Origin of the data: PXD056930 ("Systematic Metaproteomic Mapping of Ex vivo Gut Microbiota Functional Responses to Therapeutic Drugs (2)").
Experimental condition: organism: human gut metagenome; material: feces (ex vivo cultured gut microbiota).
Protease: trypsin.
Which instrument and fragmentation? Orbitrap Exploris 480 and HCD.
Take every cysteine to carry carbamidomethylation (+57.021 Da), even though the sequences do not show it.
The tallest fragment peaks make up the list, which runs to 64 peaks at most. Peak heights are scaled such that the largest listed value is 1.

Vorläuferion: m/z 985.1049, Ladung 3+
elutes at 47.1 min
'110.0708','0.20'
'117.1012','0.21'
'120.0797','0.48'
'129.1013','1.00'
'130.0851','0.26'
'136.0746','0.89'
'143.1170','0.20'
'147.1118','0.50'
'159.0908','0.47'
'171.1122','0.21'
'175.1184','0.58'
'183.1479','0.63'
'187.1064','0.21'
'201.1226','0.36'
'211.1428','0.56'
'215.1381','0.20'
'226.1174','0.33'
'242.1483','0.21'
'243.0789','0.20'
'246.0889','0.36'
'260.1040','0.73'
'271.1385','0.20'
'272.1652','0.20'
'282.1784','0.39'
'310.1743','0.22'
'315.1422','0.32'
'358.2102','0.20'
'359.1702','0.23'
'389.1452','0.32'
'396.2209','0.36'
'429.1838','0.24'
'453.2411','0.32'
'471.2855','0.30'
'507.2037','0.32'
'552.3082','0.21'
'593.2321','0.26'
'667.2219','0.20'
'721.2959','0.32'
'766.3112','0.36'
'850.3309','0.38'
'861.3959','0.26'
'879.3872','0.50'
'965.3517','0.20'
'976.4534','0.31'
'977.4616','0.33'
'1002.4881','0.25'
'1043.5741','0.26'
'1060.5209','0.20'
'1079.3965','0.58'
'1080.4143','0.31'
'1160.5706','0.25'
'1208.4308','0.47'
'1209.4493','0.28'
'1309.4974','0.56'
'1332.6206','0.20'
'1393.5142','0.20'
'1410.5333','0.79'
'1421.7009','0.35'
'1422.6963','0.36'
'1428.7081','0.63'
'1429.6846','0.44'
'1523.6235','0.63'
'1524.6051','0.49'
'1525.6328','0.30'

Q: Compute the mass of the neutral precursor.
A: It is 2952.293 Da, since (m/z − 1.00728) × 3 gives that value.

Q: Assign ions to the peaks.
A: 175.12 (y1 +R); 593.23 (y4 +CEE); 721.30 (y5 +Q); 850.33 (y6 +E); 965.35 (y7 +D); 1079.40 (y8 +N); 1208.43 (y9 +E); 1309.50 (y10 +T); 1410.53 (y11 +T); 1523.62 (y12 +L); 260.10 (b2 +VC); 766.31 (b6); 879.39 (b7 +I); 976.45 (b8 +P); 1160.57 (b10 +IA); 1393.51 (y11-NH3); 861.40 (b7-H2O); 271.14 (internal-NGV); 282.18 (internal-PIA); 389.15 (internal-CLD); 396.22 (internal-PIAN); 453.24 (internal-PIANG); 507.20 (internal-LDYD); 552.31 (internal-PIANGV); 136.07 (Y immonium); 977.46 (b8 13C)

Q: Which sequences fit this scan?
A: VCLDYDIPIANGVLTTENDEQCEER (0.90)

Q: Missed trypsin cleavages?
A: Zero.

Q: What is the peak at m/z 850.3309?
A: The m/z 850.3309 peak is y6, meaning the last 6 residues (EQCEER), charge 1+.

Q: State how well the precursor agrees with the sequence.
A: Theoretical m/z 985.1112; mass error -6.4 ppm.